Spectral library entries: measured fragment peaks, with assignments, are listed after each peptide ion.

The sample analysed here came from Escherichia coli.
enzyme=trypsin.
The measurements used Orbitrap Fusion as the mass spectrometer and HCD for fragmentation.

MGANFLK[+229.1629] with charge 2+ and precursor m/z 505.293
mz=116.053; abundance=0.01
mz=120.081; abundance=0.11; annotation=imm. F
mz=141.066; abundance=0.02
mz=158.092; abundance=0.01; annotation=int. AN-28
mz=161.074; abundance=0.06; annotation=a2
mz=169.061; abundance=0.02
mz=169.133; abundance=0.01
mz=176.166; abundance=0.02
mz=186.087; abundance=0.07; annotation=int. AN
mz=189.069; abundance=0.34; annotation=b2
mz=197.128; abundance=0.01
mz=198.087; abundance=0.02
mz=201.069; abundance=0.06
mz=206.100; abundance=0.01
mz=215.114; abundance=0.01
mz=217.097; abundance=0.02
mz=218.150; abundance=0.02
mz=230.176; abundance=0.15
mz=233.165; abundance=0.02; annotation=int. FL-28
mz=234.123; abundance=0.11; annotation=int. NF-28
mz=241.064; abundance=0.02
mz=242.096; abundance=0.02; annotation=b3-18
mz=243.109; abundance=0.10; annotation=int. GAN
mz=245.092; abundance=0.01
mz=248.187; abundance=0.01
mz=258.091; abundance=0.02
mz=260.106; abundance=0.17; annotation=b3
mz=261.160; abundance=0.01; annotation=int. FL
mz=262.118; abundance=0.04; annotation=int. NF
mz=271.144; abundance=0.01
mz=281.124; abundance=0.02
mz=288.134; abundance=0.04
mz=291.116; abundance=0.03
mz=313.154; abundance=0.01
mz=316.129; abundance=0.01
mz=323.713; abundance=0.02
mz=329.128; abundance=0.14
mz=330.181; abundance=0.01
mz=331.234; abundance=0.02
mz=331.260; abundance=0.02
mz=333.155; abundance=0.02; annotation=int. ANF
mz=345.155; abundance=0.03
mz=346.154; abundance=0.02; annotation=a4
mz=357.122; abundance=0.04; annotation=b4-17
mz=358.716; abundance=0.04
mz=359.255; abundance=0.02; annotation=y1-17
mz=362.153; abundance=0.03
mz=362.182; abundance=0.04
mz=374.149; abundance=0.06; annotation=b4
mz=375.202; abundance=0.02; annotation=int. NFL
mz=375.278; abundance=0.01
mz=376.268; abundance=0.02
mz=376.282; abundance=1.00; annotation=y1
mz=386.266; abundance=0.03
mz=390.177; abundance=0.03; annotation=int. GANF
mz=401.218; abundance=0.03
mz=415.197; abundance=0.01
mz=428.192; abundance=0.04
mz=430.766; abundance=0.01
mz=433.154; abundance=0.01
mz=458.239; abundance=0.07
mz=471.355; abundance=0.02; annotation=y2-18
mz=476.196; abundance=0.07
mz=488.362; abundance=0.01
mz=489.366; abundance=0.99; annotation=y2
mz=493.222; abundance=0.02; annotation=a5
mz=499.350; abundance=0.03
mz=521.217; abundance=0.03; annotation=b5
mz=589.280; abundance=0.02
mz=618.423; abundance=0.02; annotation=y3-18
mz=636.434; abundance=0.40; annotation=y3
mz=646.418; abundance=0.04
mz=716.424; abundance=0.01
mz=733.450; abundance=0.07; annotation=y4-17
mz=750.476; abundance=0.19; annotation=y4
mz=761.445; abundance=0.02
mz=804.487; abundance=0.02; annotation=y5-17
mz=821.513; abundance=0.04; annotation=y5
mz=861.508; abundance=0.06; annotation=y6-17
mz=878.534; abundance=0.09; annotation=y6
mz=889.503; abundance=0.02
Chance of being right: 0.99

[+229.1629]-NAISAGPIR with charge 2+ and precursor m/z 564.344
mz=132.141; abundance=0.02
mz=155.081; abundance=0.02; annotation=int. GP
mz=158.092; abundance=0.02; annotation=y1-17
mz=175.119; abundance=0.21; annotation=y1
mz=176.166; abundance=0.03
mz=181.607; abundance=0.01
mz=183.149; abundance=0.05; annotation=int. PI-28
mz=188.166; abundance=0.03
mz=211.144; abundance=0.02; annotation=int. PI
mz=230.177; abundance=0.14
mz=240.171; abundance=0.01
mz=247.203; abundance=0.01
mz=257.125; abundance=0.01
mz=271.176; abundance=0.02; annotation=y2-17
mz=299.185; abundance=0.02
mz=308.190; abundance=0.01
mz=316.225; abundance=0.03; annotation=a1
mz=334.703; abundance=0.06
mz=343.709; abundance=0.02
mz=344.219; abundance=0.11; annotation=b1
mz=368.229; abundance=0.10; annotation=y3-17
mz=372.219; abundance=0.05
mz=385.256; abundance=0.02; annotation=y3
mz=387.262; abundance=0.05; annotation=a2
mz=406.262; abundance=0.02
mz=415.257; abundance=0.14; annotation=b2
mz=425.251; abundance=0.08; annotation=y4-17
mz=442.277; abundance=0.03; annotation=y4
mz=496.288; abundance=0.02; annotation=y5-17
mz=500.346; abundance=0.03; annotation=a3
mz=508.342; abundance=0.01
mz=513.315; abundance=0.03; annotation=y5
mz=519.346; abundance=0.01
mz=528.341; abundance=0.13; annotation=b3
mz=543.333; abundance=0.03
mz=549.339; abundance=0.02
mz=555.338; abundance=0.06; annotation=precursor-18(2+)
mz=555.831; abundance=0.13; annotation=precursor-17(2+)
mz=583.320; abundance=0.02; annotation=y6-17
mz=597.362; abundance=0.03; annotation=b4-18
mz=600.346; abundance=0.09; annotation=y6
mz=609.389; abundance=0.01
mz=615.372; abundance=0.12; annotation=b4
mz=620.393; abundance=0.01
mz=658.415; abundance=0.02; annotation=a5
mz=668.399; abundance=0.03; annotation=b5-18
mz=686.410; abundance=0.11; annotation=b5
mz=713.430; abundance=0.08; annotation=y7
mz=722.473; abundance=0.01
mz=725.421; abundance=0.01; annotation=b6-18
mz=726.405; abundance=0.01; annotation=b6-17
mz=743.431; abundance=0.43; annotation=b6
mz=784.467; abundance=0.11; annotation=y8
mz=794.452; abundance=0.01
mz=840.483; abundance=0.02; annotation=b7
mz=881.484; abundance=0.02
mz=898.509; abundance=0.12
mz=925.571; abundance=0.06; annotation=a8
mz=951.536; abundance=0.02
mz=952.520; abundance=0.08
mz=953.568; abundance=0.05; annotation=b8
mz=966.591; abundance=0.02
mz=967.590; abundance=0.03
mz=969.546; abundance=1.00
mz=970.603; abundance=0.01
mz=971.597; abundance=0.02
mz=972.609; abundance=0.04
mz=997.541; abundance=0.02
Chance of being right: 0.99

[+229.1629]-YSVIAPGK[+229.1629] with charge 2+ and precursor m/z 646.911
mz=110.071; abundance=0.04
mz=120.081; abundance=0.10
mz=136.075; abundance=0.03; annotation=imm. Y
mz=159.139; abundance=0.05
mz=175.119; abundance=0.11
mz=176.166; abundance=0.10
mz=181.605; abundance=0.03
mz=181.612; abundance=0.04
mz=183.149; abundance=0.02
mz=185.092; abundance=0.02
mz=187.107; abundance=0.02
mz=188.165; abundance=0.07
mz=196.144; abundance=0.09
mz=197.128; abundance=0.07
mz=213.087; abundance=0.03
mz=214.155; abundance=0.07
mz=217.133; abundance=0.02
mz=218.150; abundance=0.02
mz=219.149; abundance=0.05
mz=224.139; abundance=0.02
mz=225.123; abundance=0.03
mz=226.118; abundance=0.03
mz=229.173; abundance=0.02
mz=230.176; abundance=0.64
mz=241.081; abundance=0.04
mz=242.149; abundance=0.02
mz=244.129; abundance=0.03
mz=248.187; abundance=0.05
mz=259.092; abundance=0.04
mz=273.218; abundance=0.02
mz=275.171; abundance=0.02
mz=341.181; abundance=0.03
mz=345.203; abundance=0.02
mz=353.181; abundance=0.02
mz=354.165; abundance=0.02
mz=365.244; abundance=0.12; annotation=a1
mz=372.223; abundance=0.11
mz=376.281; abundance=0.19; annotation=y1
mz=393.239; abundance=0.22; annotation=b1
mz=433.303; abundance=0.07; annotation=y2
mz=434.203; abundance=0.02
mz=443.260; abundance=0.05
mz=452.276; abundance=0.06; annotation=a2
mz=455.908; abundance=0.02
mz=456.816; abundance=0.03
mz=462.261; abundance=0.03; annotation=b2-18
mz=475.350; abundance=0.02
mz=480.271; abundance=0.31; annotation=b2
mz=482.224; abundance=0.02
mz=497.332; abundance=0.02
mz=505.324; abundance=0.02
mz=522.267; abundance=0.02
mz=530.355; abundance=1.00; annotation=y3
mz=549.329; abundance=0.02
mz=551.345; abundance=0.16; annotation=a3
mz=555.360; abundance=0.03
mz=561.329; abundance=0.07; annotation=b3-18
mz=571.861; abundance=0.06
mz=579.339; abundance=0.45; annotation=b3
mz=592.356; abundance=0.02
mz=593.304; abundance=0.03
mz=601.392; abundance=0.48; annotation=y4
mz=606.316; abundance=0.03
mz=614.853; abundance=0.02
mz=614.894; abundance=0.03
mz=618.317; abundance=0.02
mz=628.403; abundance=0.04
mz=637.902; abundance=0.05; annotation=precursor-18(2+)
mz=660.846; abundance=0.02
mz=664.428; abundance=0.06; annotation=a4
mz=674.845; abundance=0.02
mz=676.929; abundance=0.36
mz=680.335; abundance=0.12
mz=691.436; abundance=0.02
mz=692.423; abundance=0.47; annotation=b4
mz=714.476; abundance=0.21; annotation=y5
mz=732.396; abundance=0.03
mz=732.949; abundance=0.02
mz=735.465; abundance=0.02; annotation=a5
mz=740.976; abundance=0.07
mz=746.374; abundance=0.02
mz=763.460; abundance=0.44; annotation=b5
mz=793.419; abundance=0.06
mz=798.492; abundance=0.05
mz=813.544; abundance=0.07; annotation=y6
mz=847.016; abundance=0.04
mz=890.502; abundance=0.09
mz=900.576; abundance=0.16; annotation=y7
mz=902.484; abundance=0.02
mz=917.533; abundance=0.02; annotation=b7
mz=922.461; abundance=0.05
mz=1033.490; abundance=0.02
mz=1051.503; abundance=0.13
mz=1063.638; abundance=0.06
mz=1116.664; abundance=0.03
mz=1117.652; abundance=0.02
mz=1134.601; abundance=0.03
mz=1134.675; abundance=0.59
mz=1142.712; abundance=0.03
mz=1194.716; abundance=0.05
Chance of being right: 0.99

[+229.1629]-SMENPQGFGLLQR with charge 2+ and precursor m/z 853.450
mz=113.043; abundance=0.05
mz=113.064; abundance=0.04
mz=113.140; abundance=0.04
mz=119.236; abundance=0.04
mz=119.250; abundance=0.04
mz=119.307; abundance=0.04
mz=119.341; abundance=0.04
mz=120.080; abundance=0.08; annotation=imm. F
mz=125.951; abundance=0.06
mz=125.985; abundance=0.04
mz=133.253; abundance=0.05
mz=133.283; abundance=0.04
mz=133.330; abundance=0.04
mz=141.202; abundance=0.05
mz=141.206; abundance=0.06
mz=141.234; abundance=0.04
mz=141.238; abundance=0.04
mz=141.290; abundance=0.05
mz=141.333; abundance=0.04
mz=149.884; abundance=0.04
mz=149.928; abundance=0.04
mz=149.984; abundance=0.04
mz=149.997; abundance=0.04
mz=159.139; abundance=0.04
mz=159.440; abundance=0.04
mz=159.445; abundance=0.04
mz=169.897; abundance=0.04
mz=170.017; abundance=0.04
mz=175.118; abundance=0.30; annotation=y1
mz=176.165; abundance=0.13
mz=181.244; abundance=0.08
mz=181.251; abundance=0.11
mz=181.609; abundance=1.00
mz=183.148; abundance=0.04
mz=188.165; abundance=0.07
mz=190.384; abundance=0.04
mz=194.133; abundance=0.05
mz=194.139; abundance=0.06
mz=194.173; abundance=0.04
mz=208.337; abundance=0.04
mz=216.554; abundance=0.04
mz=226.119; abundance=0.05
mz=230.176; abundance=0.59
mz=231.143; abundance=0.04
mz=248.186; abundance=0.06
mz=251.454; abundance=0.04
mz=261.244; abundance=0.04
mz=282.717; abundance=0.05
mz=283.273; abundance=0.04
mz=286.150; abundance=0.08; annotation=y2-17
mz=317.208; abundance=0.22; annotation=b1
mz=329.244; abundance=0.05
mz=333.496; abundance=0.04
mz=337.363; abundance=0.04
mz=338.402; abundance=0.04
mz=343.260; abundance=0.07
mz=369.818; abundance=0.04
mz=376.281; abundance=0.07
mz=392.637; abundance=0.04
mz=394.697; abundance=0.04
mz=399.281; abundance=0.04
mz=400.281; abundance=0.08
mz=403.209; abundance=0.05
mz=415.643; abundance=0.04
mz=416.259; abundance=0.04; annotation=y3
mz=420.252; abundance=0.05; annotation=a2
mz=442.328; abundance=0.06
mz=448.248; abundance=0.08; annotation=b2
mz=466.240; abundance=0.11
mz=549.296; abundance=0.12; annotation=a3
mz=577.291; abundance=0.19; annotation=b3
mz=593.781; abundance=0.06
mz=642.915; abundance=0.04
mz=644.406; abundance=0.04
mz=663.338; abundance=0.07; annotation=a4
mz=674.885; abundance=0.04
mz=679.322; abundance=0.06
mz=691.333; abundance=0.31; annotation=b4
mz=697.808; abundance=0.05
mz=765.477; abundance=0.05
mz=789.404; abundance=0.05
mz=790.454; abundance=0.08; annotation=y7
mz=821.442; abundance=0.05
mz=844.444; abundance=0.06; annotation=precursor-18(2+)
mz=844.937; abundance=0.08; annotation=precursor-17(2+)
mz=916.444; abundance=0.09; annotation=b6
mz=973.464; abundance=0.08; annotation=b7
mz=998.541; abundance=0.04; annotation=y9-17
mz=1015.566; abundance=0.32; annotation=y9
mz=1028.645; abundance=0.05
mz=1129.609; abundance=0.19; annotation=y10
mz=1165.639; abundance=0.07
mz=1177.553; abundance=0.09; annotation=b9
mz=1290.641; abundance=0.04; annotation=b10
mz=1389.691; abundance=0.12; annotation=y12
mz=1422.669; abundance=0.05
mz=1476.722; abundance=0.10
mz=1530.735; abundance=0.10
mz=1547.767; abundance=0.62
mz=1547.906; abundance=0.06
Chance of being right: 0.99